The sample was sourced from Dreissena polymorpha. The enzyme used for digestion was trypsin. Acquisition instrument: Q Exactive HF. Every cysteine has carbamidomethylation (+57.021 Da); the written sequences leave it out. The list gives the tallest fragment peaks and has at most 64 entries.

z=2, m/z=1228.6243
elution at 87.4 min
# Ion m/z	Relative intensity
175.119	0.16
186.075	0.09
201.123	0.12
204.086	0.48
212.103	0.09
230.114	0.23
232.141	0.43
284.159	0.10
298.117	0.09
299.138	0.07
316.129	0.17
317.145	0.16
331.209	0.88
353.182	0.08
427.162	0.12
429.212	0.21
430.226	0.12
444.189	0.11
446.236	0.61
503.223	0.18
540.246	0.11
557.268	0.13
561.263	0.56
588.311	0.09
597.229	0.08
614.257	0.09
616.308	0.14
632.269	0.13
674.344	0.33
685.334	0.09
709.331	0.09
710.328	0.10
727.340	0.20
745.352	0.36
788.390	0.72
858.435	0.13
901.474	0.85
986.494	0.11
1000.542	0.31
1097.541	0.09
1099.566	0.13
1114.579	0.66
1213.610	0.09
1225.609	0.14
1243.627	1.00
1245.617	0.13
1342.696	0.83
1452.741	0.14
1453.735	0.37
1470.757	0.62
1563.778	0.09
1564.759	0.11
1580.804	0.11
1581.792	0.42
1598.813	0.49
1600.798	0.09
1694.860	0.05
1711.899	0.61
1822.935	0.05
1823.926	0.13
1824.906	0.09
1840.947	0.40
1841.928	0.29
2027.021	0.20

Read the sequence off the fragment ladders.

The neutral mass calculated from the precursor m/z 1228.6243 and charge 2+ is 2455.234 Da.

y ladder, read from the C-terminal end, beginning with water plus a proton (19.018):
y1 175.119: +156.101 = R
y2 232.141: +57.022 = G
y3 331.209: +99.068 = V
y4 446.236: +115.027 = D
y5 561.263: +115.027 = D
y6 674.344: +113.081 = L/I
y7 788.390: +114.046 = N
y8 901.474: +113.084 = L/I
y9 1000.542: +99.068 = V
y10 1114.579: +114.037 = N
y11 1243.627: +129.048 = E
y12 1342.696: +99.069 = V
y13 1470.757: +128.061 = Q
y14 1598.813: +128.056 = Q
y15 1711.899: +113.086 = L/I
y16 1840.947: +129.048 = E
y17 2027.021: +186.074 = W
Last y ion to whole peptide (MH+): 429.22 = a gap (residues unknown)

For the b series, read from the N-terminus and start from a proton (1.007):
b2 201.123: +200.116 = perhaps L/I + S, or T + V (order unknown)
b4 430.226: +229.103 = perhaps Q + T (order unknown)
b5 616.308: +186.082 = W
b6 745.352: +129.044 = E
b7 858.435: +113.083 = L/I
b8 986.494: +128.059 = Q
b10 1213.610: +227.116 = perhaps L/I + N, or Q + V (order unknown)

These steps get as far as [200.116][229.103]WELQQVENVLNLDDVGR, leaving the gaps open. Each L may be isoleucine.

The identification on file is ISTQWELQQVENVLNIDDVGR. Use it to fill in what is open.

IS accounts for the 200.116 gap (calc. 200.116).
TQ accounts for the 229.103 gap (calc. 229.106).
Its calculated mass is 2455.234 Da, and the precursor gives 2455.234.

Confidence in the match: high
Identified fragments: 175.119 (y1 +R) | 232.141 (y2 +G) | 331.209 (y3 +V) | 446.236 (y4 +D) | 561.263 (y5 +D) | 674.344 (y6 +I) | 788.390 (y7 +N) | 901.474 (y8 +L) | 1000.542 (y9 +V) | 1114.579 (y10 +N) | 1243.627 (y11 +E) | 1342.696 (y12 +V) | 1470.757 (y13 +Q) | 1598.813 (y14 +Q) | 1711.899 (y15 +L) | 1840.947 (y16 +E) | 2027.021 (y17 +W) | 201.123 (b2 +IS) | 430.226 (b4 +TQ) | 616.308 (b5 +W) | 745.352 (b6 +E) | 858.435 (b7 +L) | 986.494 (b8 +Q) | 1213.610 (b10 +QV) | 429.212 (y4-NH3) | 1225.609 (y11-H2O) | 1452.741 (y13-H2O) | 1453.735 (y13-NH3) | 1580.804 (y14-H2O) | 1581.792 (y14-NH3) | 1694.860 (y15-NH3) | 1822.935 (y16-H2O) | 1823.926 (y16-NH3) | 284.159 (b3-H2O) | 727.340 (b6-H2O) | 588.311 (a5) | 212.103 (internal TQ-H2O) | 230.114 (internal TQ) | 298.117 (internal WE-H2O) | 299.138 (internal STQ-H2O) | 316.129 (internal WE) | 317.145 (internal STQ) | 444.189 (internal QWE) | 503.223 (internal STQW) | 557.268 (internal QWEL)